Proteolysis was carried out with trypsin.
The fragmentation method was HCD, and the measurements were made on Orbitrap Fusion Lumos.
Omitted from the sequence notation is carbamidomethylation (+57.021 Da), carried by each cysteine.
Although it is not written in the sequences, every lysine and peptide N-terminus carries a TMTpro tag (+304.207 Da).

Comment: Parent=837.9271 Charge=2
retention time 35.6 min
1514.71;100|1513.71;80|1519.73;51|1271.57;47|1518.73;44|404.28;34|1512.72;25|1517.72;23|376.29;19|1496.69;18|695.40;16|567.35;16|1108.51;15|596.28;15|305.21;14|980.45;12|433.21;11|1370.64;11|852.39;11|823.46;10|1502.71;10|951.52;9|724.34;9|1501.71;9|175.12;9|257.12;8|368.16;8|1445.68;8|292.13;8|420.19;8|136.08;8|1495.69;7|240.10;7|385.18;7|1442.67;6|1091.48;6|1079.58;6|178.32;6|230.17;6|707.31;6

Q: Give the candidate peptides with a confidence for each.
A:
1. VYQQQQYGSGGR (99%)

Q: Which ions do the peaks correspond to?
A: 175.12 y1, 433.21 y5, 596.28 y6, 724.34 y7, 852.39 y8, 980.45 y9, 1108.51 y10, 1271.57 y11, 404.28 b1, 567.35 b2, 695.40 b3, 823.46 b4, 951.52 b5, 1079.58 b6, 707.31 y7-NH3, 1091.48 y10-NH3, 376.29 a1, 385.18 internal QQQ, 420.19 internal YQQ, 136.08 immonium Y, 305.21 intact tag